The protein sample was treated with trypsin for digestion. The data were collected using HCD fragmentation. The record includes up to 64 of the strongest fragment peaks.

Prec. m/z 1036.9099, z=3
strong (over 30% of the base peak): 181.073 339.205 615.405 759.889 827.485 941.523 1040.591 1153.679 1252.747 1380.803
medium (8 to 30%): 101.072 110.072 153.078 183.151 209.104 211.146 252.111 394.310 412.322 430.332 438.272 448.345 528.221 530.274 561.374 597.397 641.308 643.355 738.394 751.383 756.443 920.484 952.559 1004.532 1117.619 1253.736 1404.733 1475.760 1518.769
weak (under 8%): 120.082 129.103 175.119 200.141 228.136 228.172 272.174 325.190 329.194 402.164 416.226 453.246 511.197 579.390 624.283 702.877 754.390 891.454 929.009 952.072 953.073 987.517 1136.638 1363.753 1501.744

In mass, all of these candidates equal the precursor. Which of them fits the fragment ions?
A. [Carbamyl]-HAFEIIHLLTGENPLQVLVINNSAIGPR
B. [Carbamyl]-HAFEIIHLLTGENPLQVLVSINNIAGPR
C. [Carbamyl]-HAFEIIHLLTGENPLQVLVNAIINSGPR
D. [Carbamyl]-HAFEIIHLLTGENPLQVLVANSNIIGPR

C
Ion matches (b and y): 20 for A, 20 for B, 25 for C and 21 for D.

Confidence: 90%
Fragment assignments: immonium Q 101.07, immonium H 110.07, immonium F 120.08, a1 153.08, y1 175.12, b1 181.07, internal-PL-CO 183.15, internal-QV-CO 200.14, internal-PL 211.15, internal-QV 228.14, b2 252.11, y2 272.17, internal-NPL 325.19, y3 329.19, internal-PLQ 339.21, internal-TGEN 402.16, y4 416.23, internal-PLQV 438.27, internal-NPLQ 453.25, b4 528.22, y5 530.27, b5 641.31, y6 643.36, b12²⁺ 702.88, b13-NH3²⁺ 751.38, b6 754.39, y7 756.44, b13²⁺ 759.89, y8 827.49, b7 891.45, b16-NH3²⁺ 920.48, y9 941.52, b8 1004.53, y10 1040.59, b9 1117.62, y11-NH3 1136.64, y11 1153.68, y12 1252.75, y13-NH3 1363.75, y13 1380.80, b12 1404.73, b13-NH3 1501.74, b13 1518.77